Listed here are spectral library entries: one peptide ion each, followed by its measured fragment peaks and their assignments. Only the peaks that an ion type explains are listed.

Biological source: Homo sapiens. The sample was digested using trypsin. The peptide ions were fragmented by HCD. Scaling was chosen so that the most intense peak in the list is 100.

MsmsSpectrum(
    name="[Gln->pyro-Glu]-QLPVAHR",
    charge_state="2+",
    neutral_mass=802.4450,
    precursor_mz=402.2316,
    productMz=[110.072, 112.088, 157.109, 158.093, 175.120, 181.110, 197.130, 209.105, 225.124, 268.167, 290.174, 294.169, 295.152, 308.172, 312.180, 322.179, 365.207, 366.189, 383.217, 393.254, 405.224, 421.248, 482.286, 562.315, 579.340],
    rel_int=[5, 3, 3, 7, 46, 2, 31, 8, 2, 3, 34, 3, 3, 2, 19, 11, 1, 4, 100, 3, 2, 2, 53, 2, 29],
    label=["Imm-H", "Imm-R-NH3", "y1-H2O", "y1-NH3", "y1", "internal AH-CO", "a2", "internal AH", "b2", "internal PVA", "y5^2+", "y2-H2O", "y2-NH3", "internal VAH", "y2", "b3", "y3-H2O", "y3-NH3", "y3", "a4", "internal PVAH", "b4", "y4", "y5-NH3", "y5"]
)
Confidence: confident

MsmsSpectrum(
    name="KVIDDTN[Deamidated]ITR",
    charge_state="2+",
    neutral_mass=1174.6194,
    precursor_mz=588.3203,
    productMz=[101.108, 112.088, 158.093, 175.120, 200.176, 210.161, 211.145, 228.171, 276.169, 323.245, 332.108, 341.255, 389.252, 447.137, 456.282, 504.279, 571.312, 579.808, 605.330, 702.333, 720.355, 787.381, 817.375, 835.381, 948.467, 1047.538],
    rel_int=[5, 2, 5, 28, 6, 7, 6, 10, 3, 6, 2, 4, 23, 2, 2, 5, 2, 2, 27, 2, 30, 2, 2, 42, 100, 37],
    label=["a1", "Imm-R-NH3", "y1-NH3", "y1", "a2", "b2-H2O", "b2-NH3", "b2", "y2", "b3-H2O", "internal DDT", "b3", "y3", "internal DDTN[Deamidated]", "b4", "y4", "b5", "parent-NH3^2+", "y5", "y6-H2O", "y6", "b7", "y7-H2O", "y7", "y8", "y9"]
)
Confidence: confident

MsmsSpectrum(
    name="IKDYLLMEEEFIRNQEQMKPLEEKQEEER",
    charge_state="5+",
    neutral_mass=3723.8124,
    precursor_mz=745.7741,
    productMz=[101.072, 102.056, 104.054, 120.082, 136.076, 175.120, 242.187, 304.163, 336.651, 357.216, 392.184, 433.206, 474.227, 505.271, 520.279, 562.249, 633.362, 643.817, 673.287, 690.307, 707.860, 708.359, 723.154, 723.354, 723.552, 723.756, 734.361, 772.061, 818.406, 821.082, 821.413, 864.092, 864.429, 877.483, 907.111, 947.449, 950.129, 993.810, 1031.505, 1069.188, 1076.497, 1135.592, 1286.627],
    rel_int=[15, 18, 35, 24, 37, 29, 33, 38, 15, 17, 66, 17, 13, 19, 14, 34, 33, 76, 13, 42, 18, 28, 12, 36, 18, 33, 12, 17, 16, 19, 42, 30, 58, 10, 40, 21, 49, 70, 41, 11, 15, 14, 100],
    label=["Imm-Q", "Imm-E", "Imm-M", "Imm-F", "Imm-Y", "y1", "b2", "y2", "y5-H2O^2+", "b3", "internal DYL", "y3", "y7^2+", "internal DYLL", "b4", "y4", "b5", "y10^2+", "y5-NH3", "y5", "y11^2+", "y11^2+ M+1", "y28^5+", "y28^5+ M+1", "y28^5+ M+2", "y28^5+ M+3", "y17^3+", "y18^3+", "y6", "y19^3+", "y19^3+ M+1", "y20^3+", "y20^3+ M+1", "b7", "y21^3+", "y7", "y22^3+", "y23^3+", "y24^3+", "y25^3+", "y8", "b9", "y10"]
)
Confidence: confident